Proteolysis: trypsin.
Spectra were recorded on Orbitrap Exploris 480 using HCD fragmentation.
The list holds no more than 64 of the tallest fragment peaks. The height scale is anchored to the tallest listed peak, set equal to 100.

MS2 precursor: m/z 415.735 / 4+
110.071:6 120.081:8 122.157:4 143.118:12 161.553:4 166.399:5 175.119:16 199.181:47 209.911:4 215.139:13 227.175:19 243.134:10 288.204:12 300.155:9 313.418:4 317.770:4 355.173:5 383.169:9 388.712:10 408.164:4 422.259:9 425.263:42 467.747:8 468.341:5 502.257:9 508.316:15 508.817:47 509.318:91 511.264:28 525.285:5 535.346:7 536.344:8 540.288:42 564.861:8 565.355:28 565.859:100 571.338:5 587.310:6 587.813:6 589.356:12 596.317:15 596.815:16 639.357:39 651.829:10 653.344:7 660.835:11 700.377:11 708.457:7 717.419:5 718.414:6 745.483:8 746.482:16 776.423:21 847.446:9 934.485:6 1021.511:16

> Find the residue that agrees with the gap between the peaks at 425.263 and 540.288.
The spacing of 115.025 matches asparagine (N) with deamidation, whose residue mass is 115.027.

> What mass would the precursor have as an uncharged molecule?
Using (m/z − 1.00728) × 4, the mass is 1658.911 Da.

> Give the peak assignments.
175.119 [y1], 288.204 [y2], 425.263 [y3], 540.288 [y4], 639.357 [y5], 776.423 [y6], 388.712 [y6(2+)], 847.446 [y7], 934.485 [y8], 467.747 [y8(2+)], 1021.511 [y9], 511.264 [y9(2+)], 596.317 [y11(2+)], 660.835 [y12(2+)], 227.175 [b2], 502.257 [y9-18(2+)], 587.310 [y11-18(2+)], 651.829 [y12-18(2+)], 508.316 [b5-18], 199.181 [a2], 215.139 [int. LE-28], 243.134 [int. LE], 300.155 [int. LEG], 383.169 [int. SSAH], 110.071 [H immonium], 587.813 [y11-18(2+) M+1], 596.815 [y11(2+) M+1]

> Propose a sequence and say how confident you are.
{"LLLEGISSAHVN[+0.9840]HLR": 0.99}

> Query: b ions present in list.
b2.

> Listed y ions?
y1, y2, y3, y4, y5, y6, y7, y8, y9, y11 and y12.

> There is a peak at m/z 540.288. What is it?
That peak, m/z 540.288, is y4: the last 4 residues (NHLR), charge 1+.